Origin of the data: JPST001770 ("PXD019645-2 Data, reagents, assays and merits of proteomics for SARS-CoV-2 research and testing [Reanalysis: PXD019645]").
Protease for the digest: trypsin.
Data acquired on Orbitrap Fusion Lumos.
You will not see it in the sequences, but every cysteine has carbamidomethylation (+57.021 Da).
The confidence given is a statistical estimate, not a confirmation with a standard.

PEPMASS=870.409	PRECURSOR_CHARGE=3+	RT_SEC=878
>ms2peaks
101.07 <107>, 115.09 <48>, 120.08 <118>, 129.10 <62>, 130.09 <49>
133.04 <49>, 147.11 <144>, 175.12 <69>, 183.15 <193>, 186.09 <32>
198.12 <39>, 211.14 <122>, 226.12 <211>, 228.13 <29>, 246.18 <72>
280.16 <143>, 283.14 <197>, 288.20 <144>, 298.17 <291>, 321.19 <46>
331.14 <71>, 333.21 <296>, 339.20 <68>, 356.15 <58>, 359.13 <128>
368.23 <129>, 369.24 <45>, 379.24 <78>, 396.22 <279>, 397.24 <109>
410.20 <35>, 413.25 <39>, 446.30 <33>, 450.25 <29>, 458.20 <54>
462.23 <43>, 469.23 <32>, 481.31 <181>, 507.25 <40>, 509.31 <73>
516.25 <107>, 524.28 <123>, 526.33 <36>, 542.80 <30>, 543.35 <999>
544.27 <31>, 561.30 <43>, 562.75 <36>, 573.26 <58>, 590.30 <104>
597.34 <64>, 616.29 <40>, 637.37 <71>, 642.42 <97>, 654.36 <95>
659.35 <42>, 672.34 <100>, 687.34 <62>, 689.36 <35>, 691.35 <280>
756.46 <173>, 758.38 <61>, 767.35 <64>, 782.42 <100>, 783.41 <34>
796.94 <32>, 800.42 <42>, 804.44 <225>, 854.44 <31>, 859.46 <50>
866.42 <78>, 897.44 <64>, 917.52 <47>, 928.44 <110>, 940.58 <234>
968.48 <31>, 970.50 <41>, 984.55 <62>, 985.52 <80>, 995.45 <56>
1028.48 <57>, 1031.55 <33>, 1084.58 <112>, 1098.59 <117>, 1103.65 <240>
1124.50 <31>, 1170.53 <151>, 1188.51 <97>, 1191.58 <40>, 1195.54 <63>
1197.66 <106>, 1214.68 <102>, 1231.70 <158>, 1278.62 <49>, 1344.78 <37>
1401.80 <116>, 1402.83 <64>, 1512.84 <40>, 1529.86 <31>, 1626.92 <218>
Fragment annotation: {"y1": 175.12, "y2": 288.20, "y5": 597.34, "y6": 654.36, "y8": 782.42, "y9": 897.44, "y10": 1028.48, "y11": 1188.51, "b7": 767.35, "b8": 866.42, "b9": 995.45, "b10": 1124.50, "b10^2+": 562.75, "b11": 1195.54, "a1": 133.04}
Plausible peptides:
* CVGHALEVEEALLCMDGAGPPDLR 0.90
Elemental formula: C109H177N31O37S3; Calculated mass: 2608.2084 Da; Explained intensity: 11%; Measured neutral mass: 2608.205 Da
Likely also present: LPQGLQYALNVPISVK, charge 2, m/z 870.51; its peaks: y1 147.11, b2 211.14, y2 246.18, y3 333.21, b3 339.20, b4 396.22, y4 446.30, b5 509.31, y5 543.35, b6 637.37, y6 642.42, y7 756.46, y9 940.58, b9 984.55, b10 1098.59, y10 1103.65, b11 1197.66, y11 1231.70, y12 1344.78, y13 1401.80, y14 1529.86, y15 1626.92